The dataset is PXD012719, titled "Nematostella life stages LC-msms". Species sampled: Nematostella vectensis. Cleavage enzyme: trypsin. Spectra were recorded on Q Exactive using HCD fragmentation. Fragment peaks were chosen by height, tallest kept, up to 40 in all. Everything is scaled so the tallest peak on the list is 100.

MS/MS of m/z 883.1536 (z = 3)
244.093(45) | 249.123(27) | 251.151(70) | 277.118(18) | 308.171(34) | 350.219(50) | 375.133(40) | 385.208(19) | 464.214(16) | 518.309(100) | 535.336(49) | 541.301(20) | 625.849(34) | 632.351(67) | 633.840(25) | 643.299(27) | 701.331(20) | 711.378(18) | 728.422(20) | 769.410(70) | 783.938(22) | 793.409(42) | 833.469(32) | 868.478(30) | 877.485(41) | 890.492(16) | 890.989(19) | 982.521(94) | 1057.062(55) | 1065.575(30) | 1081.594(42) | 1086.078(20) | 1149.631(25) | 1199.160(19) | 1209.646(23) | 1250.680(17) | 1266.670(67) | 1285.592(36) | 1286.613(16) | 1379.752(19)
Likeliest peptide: LHVK(+57.02)PSISTFTLGQVNVHNPFVR
P(correct): 0.80
Annotated peaks: {"518.309": "y4", "632.351": "y5", "769.410": "y6", "385.208": "y6++", "868.478": "y7", "982.521": "y8", "1081.594": "y9", "541.301": "y9++", "1209.646": "y10", "1266.670": "y11", "633.840": "y11++", "1379.752": "y12", "1057.062": "y19++", "1149.631": "y20++", "1199.160": "y21++", "251.151": "b2", "350.219": "b3", "535.336": "b4", "783.938": "b14++", "833.469": "b15++", "890.492": "b16++", "1065.575": "b19++", "1250.680": "b11-H2O", "625.849": "b11-H2O++", "877.485": "parent-NH3+++", "249.123": "int(TF)", "890.989": "b16++ isotope"}